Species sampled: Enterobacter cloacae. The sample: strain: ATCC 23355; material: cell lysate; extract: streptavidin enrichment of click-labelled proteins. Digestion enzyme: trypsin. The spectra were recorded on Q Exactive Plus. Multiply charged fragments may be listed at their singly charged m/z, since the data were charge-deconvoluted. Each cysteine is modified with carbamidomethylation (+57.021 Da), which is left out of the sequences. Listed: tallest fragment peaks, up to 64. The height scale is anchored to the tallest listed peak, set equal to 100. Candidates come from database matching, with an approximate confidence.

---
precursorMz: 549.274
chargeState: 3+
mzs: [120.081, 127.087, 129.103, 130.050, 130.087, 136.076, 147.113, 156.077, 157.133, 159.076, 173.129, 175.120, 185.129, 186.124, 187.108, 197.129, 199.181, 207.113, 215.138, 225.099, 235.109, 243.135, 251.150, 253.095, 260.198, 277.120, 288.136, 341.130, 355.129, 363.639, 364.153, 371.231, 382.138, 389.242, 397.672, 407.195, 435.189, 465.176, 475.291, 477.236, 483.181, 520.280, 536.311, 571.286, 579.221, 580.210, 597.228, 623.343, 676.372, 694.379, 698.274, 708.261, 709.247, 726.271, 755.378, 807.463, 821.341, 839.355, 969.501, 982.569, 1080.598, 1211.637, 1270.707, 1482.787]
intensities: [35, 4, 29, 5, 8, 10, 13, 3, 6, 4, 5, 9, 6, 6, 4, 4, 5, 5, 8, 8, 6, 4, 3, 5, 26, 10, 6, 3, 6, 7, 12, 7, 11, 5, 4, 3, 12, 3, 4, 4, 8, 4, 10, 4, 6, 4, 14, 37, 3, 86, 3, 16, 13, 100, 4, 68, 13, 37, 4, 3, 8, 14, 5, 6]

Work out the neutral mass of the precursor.
1644.800 Da, the result of (m/z minus 1.00728) times 3.

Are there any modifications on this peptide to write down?
Yes, record deamidation on N1.

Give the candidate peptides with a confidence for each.
- N(+0.98)HETNELLASFELK - 98%

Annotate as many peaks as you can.
* 726.271 = b(6)
* 694.379 = y(6)
* 807.463 = y(7)
* 623.343 = y(5)
* 839.355 = b(7)
* 120.081 = F immonium
* 129.103 = y(1)-18
* 260.198 = y(2)
* 708.261 = b(6)-18
* 597.228 = b(5)
* 709.247 = b(6)-17
* 821.341 = b(7)-18
* 147.113 = y(1)
* 435.189 = int(ASFE)
* 364.153 = int(SFE)
* 382.138 = b(3)
* 277.120 = int(FE)
* 536.311 = y(4)
* 483.181 = b(4)
* 225.099 = a(2)
* 130.087 = y(1)-17
* 215.138 = int(EL-28)
* 371.231 = y(3)-18
* 363.639 = b(6)^2
* 579.221 = b(5)-18
* 157.133 = int(LA-28)
* 235.109 = int(SF)
* 355.129 = b(6)-17^2
* 185.129 = int(LA)
* 207.113 = int(SF-28)
* 253.095 = b(2)
* 389.242 = y(3)
* 243.135 = int(EL)
* 159.076 = int(AS)
* 477.236 = int(SFEL)
* 465.176 = b(4)-18
* 676.372 = y(6)-18
* 698.274 = a(6)

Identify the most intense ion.
Peak at m/z 726.271, assigned b(6): the first 6 residues (NHETNE), charge 1+.

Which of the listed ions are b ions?
b2, b3, b4, b5, b6 and b7.

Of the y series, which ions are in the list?
y1, y2, y3, y4, y5, y6 and y7.

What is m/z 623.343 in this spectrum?
mz=623.343; ion=y(5); description=the last 5 residues (SFELK), charge 1+